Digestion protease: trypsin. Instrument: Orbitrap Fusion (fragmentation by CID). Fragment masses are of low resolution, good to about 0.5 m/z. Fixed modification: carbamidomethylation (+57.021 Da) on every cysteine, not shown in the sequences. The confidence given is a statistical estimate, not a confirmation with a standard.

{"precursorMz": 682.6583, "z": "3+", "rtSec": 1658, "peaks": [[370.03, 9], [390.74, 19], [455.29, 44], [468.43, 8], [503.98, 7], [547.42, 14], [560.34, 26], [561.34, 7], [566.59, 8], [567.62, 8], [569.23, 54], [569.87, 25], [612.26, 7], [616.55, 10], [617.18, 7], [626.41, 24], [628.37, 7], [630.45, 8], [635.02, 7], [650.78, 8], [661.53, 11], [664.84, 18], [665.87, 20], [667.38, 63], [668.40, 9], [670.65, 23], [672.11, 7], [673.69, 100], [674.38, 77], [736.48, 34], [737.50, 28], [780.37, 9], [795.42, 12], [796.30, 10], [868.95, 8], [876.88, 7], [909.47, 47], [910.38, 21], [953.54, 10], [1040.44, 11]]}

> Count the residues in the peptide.
Residues: 18.

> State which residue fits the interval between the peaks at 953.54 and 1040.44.
The observed gap, 86.90, agrees with the residue mass of serine (S), 87.03.

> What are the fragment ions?
667.38,y(5)
953.54,y(8)
1040.44,y(9)
569.23,y(10)++
780.37,b(7)
390.74,b(7)++
909.47,b(8)
455.29,b(8)++
503.98,b(9)++
547.42,b(10)++
626.41,b(12)++
868.95,b(16)++
560.34,y(10)-H2O++
795.42,y(6) or b(15)++
668.40,y(5) isotope
910.38,b(8) isotope

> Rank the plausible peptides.
RGHNEADEPSGTQPLM(ox)YK
Confidence: firm, 99%